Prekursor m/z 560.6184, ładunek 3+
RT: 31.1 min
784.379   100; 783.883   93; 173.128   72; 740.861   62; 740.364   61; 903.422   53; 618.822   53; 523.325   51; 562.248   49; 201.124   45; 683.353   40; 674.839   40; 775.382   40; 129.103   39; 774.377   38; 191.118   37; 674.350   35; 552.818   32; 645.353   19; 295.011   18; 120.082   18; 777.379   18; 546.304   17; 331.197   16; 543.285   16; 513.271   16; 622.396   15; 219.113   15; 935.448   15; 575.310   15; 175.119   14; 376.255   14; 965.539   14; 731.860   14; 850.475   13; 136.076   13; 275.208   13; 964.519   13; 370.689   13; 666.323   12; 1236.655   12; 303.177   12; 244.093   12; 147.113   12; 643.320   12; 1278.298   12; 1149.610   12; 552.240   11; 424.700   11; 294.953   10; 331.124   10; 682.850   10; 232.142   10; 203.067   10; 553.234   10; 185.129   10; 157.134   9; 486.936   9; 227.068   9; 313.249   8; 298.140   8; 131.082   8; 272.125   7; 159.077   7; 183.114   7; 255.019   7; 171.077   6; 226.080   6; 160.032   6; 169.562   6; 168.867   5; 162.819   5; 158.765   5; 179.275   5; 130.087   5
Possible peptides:
1. LSDQSANNNNVFTKK, 99%
Modifications: none | Precursor error: +3.5 ppm | Bonds covered: 12 of 14 | Order not shown by the fragments: A6-N7
Assignments: imm F = 120.08 | y1-H2O = 129.10 | y1-NH3 = 130.09 | y1 = 147.11 | a2 = 173.13 | b2-H2O = 183.11 | b2 = 201.12 | y2 = 275.21 | b3-H2O = 298.14 | int SDQ = 331.12 | y3 = 376.26 | y4 = 523.33 | y10 2+ = 575.31 | y11 2+ = 618.82 | y5 = 622.40 | y12 2+ = 682.85 | y13-NH3 2+ = 731.86 | y13 2+ = 740.36 | y13 2+ iso1 = 740.86 | y14 2+ = 783.88 | y14 2+ iso1 = 784.38 | y7 = 850.48 | y8 = 964.52 | y10 = 1149.61 | y11 = 1236.66

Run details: Sample: Homo sapiens. The sample was digested using trypsin. Tandem mass spectra were obtained by HCD.